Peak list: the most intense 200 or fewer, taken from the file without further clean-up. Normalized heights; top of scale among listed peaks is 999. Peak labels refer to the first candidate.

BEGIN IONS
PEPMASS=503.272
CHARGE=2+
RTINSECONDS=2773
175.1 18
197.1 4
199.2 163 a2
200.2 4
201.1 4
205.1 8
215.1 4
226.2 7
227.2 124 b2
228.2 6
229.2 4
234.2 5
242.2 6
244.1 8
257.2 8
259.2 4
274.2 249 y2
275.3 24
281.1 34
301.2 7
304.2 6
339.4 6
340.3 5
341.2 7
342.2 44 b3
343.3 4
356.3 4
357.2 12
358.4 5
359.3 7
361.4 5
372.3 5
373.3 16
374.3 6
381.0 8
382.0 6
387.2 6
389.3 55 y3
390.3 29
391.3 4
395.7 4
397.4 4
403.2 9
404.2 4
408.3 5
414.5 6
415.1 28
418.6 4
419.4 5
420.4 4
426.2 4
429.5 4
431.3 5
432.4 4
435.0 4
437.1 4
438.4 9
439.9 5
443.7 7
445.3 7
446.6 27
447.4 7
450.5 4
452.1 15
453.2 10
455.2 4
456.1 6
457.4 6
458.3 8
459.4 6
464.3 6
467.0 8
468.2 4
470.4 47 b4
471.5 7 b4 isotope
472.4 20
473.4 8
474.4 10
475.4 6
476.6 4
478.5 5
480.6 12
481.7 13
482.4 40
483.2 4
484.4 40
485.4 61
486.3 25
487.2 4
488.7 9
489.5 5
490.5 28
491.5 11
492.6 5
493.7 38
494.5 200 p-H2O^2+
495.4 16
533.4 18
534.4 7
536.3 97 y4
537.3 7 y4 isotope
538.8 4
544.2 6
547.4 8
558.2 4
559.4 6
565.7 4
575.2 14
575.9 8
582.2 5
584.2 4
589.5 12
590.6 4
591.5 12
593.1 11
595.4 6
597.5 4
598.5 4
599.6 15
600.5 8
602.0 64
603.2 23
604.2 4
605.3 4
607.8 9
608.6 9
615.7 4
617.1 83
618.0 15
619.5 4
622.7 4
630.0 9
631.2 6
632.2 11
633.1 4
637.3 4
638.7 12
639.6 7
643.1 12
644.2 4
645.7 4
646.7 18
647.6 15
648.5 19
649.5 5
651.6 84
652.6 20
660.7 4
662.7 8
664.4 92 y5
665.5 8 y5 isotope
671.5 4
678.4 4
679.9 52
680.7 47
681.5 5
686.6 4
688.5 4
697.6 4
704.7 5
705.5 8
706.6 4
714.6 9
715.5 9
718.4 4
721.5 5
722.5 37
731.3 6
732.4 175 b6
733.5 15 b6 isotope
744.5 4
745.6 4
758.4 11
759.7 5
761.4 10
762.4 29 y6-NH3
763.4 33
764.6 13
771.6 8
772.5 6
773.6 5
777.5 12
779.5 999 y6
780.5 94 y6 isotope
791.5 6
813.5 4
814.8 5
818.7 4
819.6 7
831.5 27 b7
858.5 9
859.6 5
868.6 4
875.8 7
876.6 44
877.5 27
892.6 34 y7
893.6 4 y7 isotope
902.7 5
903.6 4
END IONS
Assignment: LIDQFDVR (confidence 99%)
Mods: none
Chemical formula: C45H72N12O14
Share of listed intensity explained: 55%
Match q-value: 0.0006
From protein: Simple sugar transport system ATP-binding protein (SAMN02745229_00492, A0A1M5T559)
Position in protein: 388-395
Organism: Butyrivibrio fibrisolvens
Order not shown by the fragments: none

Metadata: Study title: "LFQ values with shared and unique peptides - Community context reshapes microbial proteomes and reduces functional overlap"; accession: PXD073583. Recorded for this sample: medium: YCFA medium. Digestion protease: trypsin. These are CID spectra. Fragment masses are of low resolution, good to about 0.5 m/z.